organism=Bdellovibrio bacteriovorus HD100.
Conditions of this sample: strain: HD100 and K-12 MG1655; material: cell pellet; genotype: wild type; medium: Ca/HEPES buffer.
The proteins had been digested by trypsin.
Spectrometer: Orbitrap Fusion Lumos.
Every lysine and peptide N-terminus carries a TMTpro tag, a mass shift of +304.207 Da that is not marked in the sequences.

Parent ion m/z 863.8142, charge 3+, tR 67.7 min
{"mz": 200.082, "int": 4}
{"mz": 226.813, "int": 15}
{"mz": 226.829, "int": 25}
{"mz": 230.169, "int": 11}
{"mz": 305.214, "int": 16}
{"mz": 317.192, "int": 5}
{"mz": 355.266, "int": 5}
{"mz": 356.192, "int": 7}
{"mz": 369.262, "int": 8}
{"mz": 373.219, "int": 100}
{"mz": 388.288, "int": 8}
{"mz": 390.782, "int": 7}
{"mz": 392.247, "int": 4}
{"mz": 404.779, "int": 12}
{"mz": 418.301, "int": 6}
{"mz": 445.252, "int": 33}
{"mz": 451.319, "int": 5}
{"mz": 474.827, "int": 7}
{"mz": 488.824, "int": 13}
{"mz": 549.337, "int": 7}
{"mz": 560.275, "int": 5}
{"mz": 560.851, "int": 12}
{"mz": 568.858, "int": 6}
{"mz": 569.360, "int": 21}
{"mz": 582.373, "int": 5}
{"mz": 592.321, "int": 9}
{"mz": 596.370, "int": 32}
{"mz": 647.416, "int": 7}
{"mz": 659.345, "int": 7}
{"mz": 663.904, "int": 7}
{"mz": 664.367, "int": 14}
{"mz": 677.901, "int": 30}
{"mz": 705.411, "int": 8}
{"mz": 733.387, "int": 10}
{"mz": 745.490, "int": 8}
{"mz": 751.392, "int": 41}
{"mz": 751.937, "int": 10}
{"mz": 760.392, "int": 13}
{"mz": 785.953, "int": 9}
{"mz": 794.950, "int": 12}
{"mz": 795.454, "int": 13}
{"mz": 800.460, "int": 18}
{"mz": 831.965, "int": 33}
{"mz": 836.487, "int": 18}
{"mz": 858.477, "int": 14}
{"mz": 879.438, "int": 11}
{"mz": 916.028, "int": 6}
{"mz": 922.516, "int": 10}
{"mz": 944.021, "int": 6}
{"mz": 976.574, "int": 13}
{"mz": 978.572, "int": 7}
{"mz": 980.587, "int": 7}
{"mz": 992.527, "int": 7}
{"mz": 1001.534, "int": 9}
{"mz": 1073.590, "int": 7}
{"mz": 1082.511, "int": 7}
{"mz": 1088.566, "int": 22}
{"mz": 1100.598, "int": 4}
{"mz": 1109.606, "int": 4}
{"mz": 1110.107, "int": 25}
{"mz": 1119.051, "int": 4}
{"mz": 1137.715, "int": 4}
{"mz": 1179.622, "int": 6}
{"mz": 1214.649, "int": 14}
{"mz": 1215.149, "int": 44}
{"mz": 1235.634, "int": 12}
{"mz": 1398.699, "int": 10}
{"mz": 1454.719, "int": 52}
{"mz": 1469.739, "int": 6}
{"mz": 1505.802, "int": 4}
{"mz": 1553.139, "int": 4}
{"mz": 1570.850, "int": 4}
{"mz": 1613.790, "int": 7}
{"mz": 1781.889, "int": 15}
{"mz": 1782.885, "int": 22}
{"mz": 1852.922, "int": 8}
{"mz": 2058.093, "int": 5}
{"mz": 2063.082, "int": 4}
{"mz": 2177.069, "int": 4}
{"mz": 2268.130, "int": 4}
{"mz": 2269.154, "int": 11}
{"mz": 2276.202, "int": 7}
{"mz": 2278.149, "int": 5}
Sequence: KAPAGSAYFSLQTVDQAAR
Reliability: high
Precursor error: -0.0 ppm
Bonds covered: 13 of 18
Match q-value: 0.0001
Observed mass: 2588.421 Da
Residues the ladder does not order: P3-A4, G5-S6, L11-Q12, A17-R19
Annotation:
y3+ 317.192
y4+ 445.252
y5+ 560.275
y6+ 659.345
y7+ 760.392
y9+ 1001.534
y10+ 1088.566
y11+ 1235.634
y12+ 1398.699
y13+ 1469.739
y15+ 1613.790
y17+ 1781.889
y18+ 1852.922
b1++ 369.262
b2++ 404.779
b4++ 488.824
b6++ 560.851
b7++ 596.370
b8++ 677.901
b10++ 794.950
b10-H2O++ 785.953
cleaved tag 305.214
b10++ iso1 795.454
y17+ iso1 1782.885